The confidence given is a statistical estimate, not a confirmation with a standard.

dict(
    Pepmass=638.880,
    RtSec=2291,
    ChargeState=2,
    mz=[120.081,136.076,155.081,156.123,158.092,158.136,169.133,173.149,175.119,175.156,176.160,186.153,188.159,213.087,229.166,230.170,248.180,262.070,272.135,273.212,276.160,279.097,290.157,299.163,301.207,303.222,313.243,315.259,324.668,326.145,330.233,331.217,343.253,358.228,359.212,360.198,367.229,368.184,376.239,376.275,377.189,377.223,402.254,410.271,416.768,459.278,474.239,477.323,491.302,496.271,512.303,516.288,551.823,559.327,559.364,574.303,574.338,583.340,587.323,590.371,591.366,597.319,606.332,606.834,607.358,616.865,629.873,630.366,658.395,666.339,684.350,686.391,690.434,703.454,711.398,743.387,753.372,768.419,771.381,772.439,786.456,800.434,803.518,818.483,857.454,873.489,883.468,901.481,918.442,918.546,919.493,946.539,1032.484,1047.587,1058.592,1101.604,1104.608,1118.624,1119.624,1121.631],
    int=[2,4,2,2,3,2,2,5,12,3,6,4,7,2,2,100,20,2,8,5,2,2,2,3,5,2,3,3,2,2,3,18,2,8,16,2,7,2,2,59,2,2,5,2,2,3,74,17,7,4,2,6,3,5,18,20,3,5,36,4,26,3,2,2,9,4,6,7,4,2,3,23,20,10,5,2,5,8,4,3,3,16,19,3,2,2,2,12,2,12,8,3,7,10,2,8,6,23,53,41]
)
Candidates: {"[+229.1629]-EDIVNTK[+229.1629]": "99%"}
Molecular formula: C50[13C]8H99N11[15N]2O18 | Calculated monoisotopic mass: 1275.7440 Da | Explained intensity: 51% | Bonds covered: 6 of 6 | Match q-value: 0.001 | Protein match: LP19554p (Dmel\CG9864, Q494G1) | Protein's organism: Drosophila melanogaster
Annotated peaks: 230.170 -> cleaved tag | 474.239 -> b2 | 376.275 -> y1 | 587.323 -> b3 | 591.366 -> y3 | 686.391 -> b4 | 690.434 -> y4 | 803.518 -> y5 | 331.217 -> a1 | 477.323 -> y2 | 359.212 -> b1 | 800.434 -> b5 | 901.481 -> b6 | 918.546 -> y6 | 630.366 -> precursor-NH3 2+ | 629.873 -> precursor-H2O 2+ | 559.327 -> a3 | 658.395 -> a4 | 574.338 -> y3-NH3 | 772.439 -> a5 | 883.468 -> b6-H2O | 873.489 -> a6

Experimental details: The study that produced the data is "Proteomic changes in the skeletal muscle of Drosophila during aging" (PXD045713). Source organism: Drosophila melanogaster. Conditions of this sample: run type: fraction series; strain: w1118; material: thorax (skeletal muscle), male; mixed conditions: age 1 week and 8 weeks; fraction: 7. The enzyme used for digestion was trypsin. The measurements used Orbitrap Fusion as the mass spectrometer and HCD for fragmentation.